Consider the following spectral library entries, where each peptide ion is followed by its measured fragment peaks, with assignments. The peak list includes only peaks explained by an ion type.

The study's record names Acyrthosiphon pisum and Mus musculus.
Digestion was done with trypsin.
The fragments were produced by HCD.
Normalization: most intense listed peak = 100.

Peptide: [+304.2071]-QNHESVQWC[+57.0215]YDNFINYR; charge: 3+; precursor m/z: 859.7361
110.071 100 <imm. H>
120.081 10 <imm. F>
136.076 15 <imm. Y>
158.092 6 <y1-NH3>
159.092 19 <imm. W>
175.119 31 <y1>
228.135 7 <int VQ>
305.215 6 <cleaved tag>
334.177 6 <b3-NH3^2>
338.183 10 <y2>
342.691 52 <b3^2>
398.699 7 <b4-NH3^2>
407.213 84 <b4^2>
433.274 20 <b1>
435.199 9 <y3-NH3>
441.724 69 <b5-H2O^2>
450.729 82 <b5^2>
452.226 19 <y3>
491.258 28 <b6-H2O^2>
500.263 18 <b6^2>
519.322 7 <a2>
547.317 68 <b2>
564.293 32 <b7^2>
565.311 13 <y4>
656.381 10 <a3>
684.376 24 <b3>
712.378 14 <y5>
813.419 16 <b4>
826.422 59 <y6>
900.450 15 <b5>
941.448 25 <y7>
999.520 11 <b6>
1104.512 33 <y8>
1105.516 37 <y8+i>
1127.578 9 <b7>
1264.544 38 <y9>
1265.546 57 <y9+i>
1450.623 25 <y10>
1561.661 11 <y11-NH3>
1562.659 17 <y11-NH3+i>
1578.681 9 <y11>
Confidence in the match: 99%

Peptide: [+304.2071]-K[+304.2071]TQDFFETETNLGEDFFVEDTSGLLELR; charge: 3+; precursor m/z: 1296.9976
120.081 55 <imm. F>
175.119 61 <y1>
288.203 57 <y2>
305.215 25 <cleaved tag>
530.330 18 <y4>
541.329 96 <b4^2>
614.863 47 <b5^2>
688.398 53 <b6^2>
700.435 15 <y6>
737.516 29 <b1>
752.918 82 <b7^2>
787.466 27 <y7>
803.444 43 <b8^2>
858.957 28 <b9-H2O^2>
867.964 61 <b9^2>
888.515 100 <y8>
909.479 25 <b10-H2O^2>
909.983 33 <b10-NH3^2>
918.487 42 <b10^2>
918.989 52 <b10^2+i>
966.507 21 <b11-H2O^2>
967.004 36 <b11-NH3^2>
975.510 75 <b11^2>
1003.544 41 <y9>
1032.053 28 <b12^2>
1032.553 40 <b12^2+i>
1081.650 33 <b4>
1132.586 83 <y10>
1182.598 23 <b15^2>
1228.722 16 <b5>
1231.654 61 <y11>
1375.781 15 <b6>
1378.722 46 <y12>
1379.725 50 <y12+i>
1504.830 22 <b7>
1525.793 44 <y13>
1526.793 55 <y13+i>
1640.819 27 <y14>
1641.822 30 <y14+i>
1826.880 33 <y16>
1827.883 50 <y16+i>
Confidence in the match: 99%

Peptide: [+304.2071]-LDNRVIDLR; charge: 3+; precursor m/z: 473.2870
112.087 3 <imm. R-NH3>
158.092 5 <y1-NH3>
175.119 20 <y1>
271.151 2 <int NR>
271.177 6 <y2-NH3>
288.203 100 <y2>
305.214 2 <cleaved tag>
390.304 1 <a1>
402.238 4 <b4^2>
403.230 3 <y3>
418.299 5 <b1>
434.753 2 <y7-NH3^2>
443.267 18 <y7^2>
451.773 1 <b5^2>
483.304 1 <int NRVI>
508.315 1 <b6^2>
516.314 4 <y4>
533.326 24 <b2>
565.828 27 <b7^2>
615.383 6 <y5>
647.372 2 <b3>
754.457 1 <y6-NH3>
786.443 3 <b4-NH3>
868.498 2 <y7-NH3>
902.545 2 <b5>
903.547 2 <b5+i>
983.527 3 <y8-NH3>
Confidence in the match: 99%

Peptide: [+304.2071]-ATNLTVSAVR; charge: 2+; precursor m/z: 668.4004
112.087 9 <imm. R-NH3>
158.092 14 <y1-NH3>
175.119 100 <y1>
257.161 13 <y2-NH3>
305.215 23 <cleaved tag>
348.257 11 <a1>
376.252 22 <b1>
432.257 11 <y4>
477.299 8 <b2>
591.343 33 <b3>
632.374 12 <y6>
659.395 18 <precursor-H2O^2>
659.888 10 <precursor-NH3^2>
704.426 34 <b4>
745.457 11 <y7>
787.464 19 <b5-H2O>
805.474 31 <b5>
859.500 17 <y8>
904.544 12 <b6>
960.547 35 <y9>
991.577 12 <b7>
1044.603 11 <b8-H2O>
1062.617 10 <b8>
Confidence in the match: 99%

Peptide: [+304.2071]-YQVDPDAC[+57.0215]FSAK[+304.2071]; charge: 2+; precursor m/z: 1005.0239
136.076 18 <imm. Y>
284.124 8 <int PDA>
305.214 19 <cleaved tag>
440.283 13 <a1>
451.320 33 <y1>
468.278 35 <b1>
522.357 17 <y2>
568.341 7 <a2>
596.337 40 <b2>
609.389 25 <y3>
667.410 9 <a3>
695.405 24 <b3>
756.457 14 <y4>
810.431 100 <b4>
916.488 13 <y5>
987.528 28 <y6>
1022.511 21 <b6>
1093.549 9 <b7>
1102.550 4 <y7>
1181.598 5 <y8-H2O>
1199.605 83 <y8>
1253.579 7 <b8>
1314.632 15 <y9>
1400.646 5 <b9>
1413.702 7 <y10>
1487.680 5 <b10>
1541.761 5 <y11>
Confidence in the match: 99%